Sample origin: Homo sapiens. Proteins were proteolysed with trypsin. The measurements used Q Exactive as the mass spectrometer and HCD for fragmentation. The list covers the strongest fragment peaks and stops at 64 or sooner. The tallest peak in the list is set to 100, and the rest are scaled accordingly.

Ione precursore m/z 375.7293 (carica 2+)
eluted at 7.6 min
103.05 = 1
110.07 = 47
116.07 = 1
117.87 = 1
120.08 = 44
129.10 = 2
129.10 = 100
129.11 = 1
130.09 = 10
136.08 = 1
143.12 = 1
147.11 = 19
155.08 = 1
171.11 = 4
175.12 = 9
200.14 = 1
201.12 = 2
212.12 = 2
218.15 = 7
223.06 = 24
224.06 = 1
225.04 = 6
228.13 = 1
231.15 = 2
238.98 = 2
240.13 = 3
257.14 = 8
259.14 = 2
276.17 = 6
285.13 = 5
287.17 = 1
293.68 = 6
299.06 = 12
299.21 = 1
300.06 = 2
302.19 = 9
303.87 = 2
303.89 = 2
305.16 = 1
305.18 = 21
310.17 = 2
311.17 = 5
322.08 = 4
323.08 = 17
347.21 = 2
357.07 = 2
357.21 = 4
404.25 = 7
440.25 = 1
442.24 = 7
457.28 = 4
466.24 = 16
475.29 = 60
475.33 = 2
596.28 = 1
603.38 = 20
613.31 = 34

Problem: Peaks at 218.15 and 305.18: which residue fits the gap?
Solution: Measured gap 87.03 versus residue mass 87.03: a match to serine (S).

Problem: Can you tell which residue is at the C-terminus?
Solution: The residue is lysine (K).

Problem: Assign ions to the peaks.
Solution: 147.11 = y1, 218.15 = y2, 305.18 = y3, 404.25 = y4, 475.29 = y5, 603.38 = y6, 302.19 = y6 2+, 276.17 = b2, 347.21 = b3, 129.10 = y1-H2O, 130.09 = y1-NH3, 200.14 = y2-H2O, 201.12 = y2-NH3, 287.17 = y3-H2O, 457.28 = y5-H2O, 293.68 = y6-NH3 2+, 259.14 = b2-NH3, 299.21 = int KAV, 120.08 = F immonium

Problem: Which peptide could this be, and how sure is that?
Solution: FKAVSAK
Certainty: 99%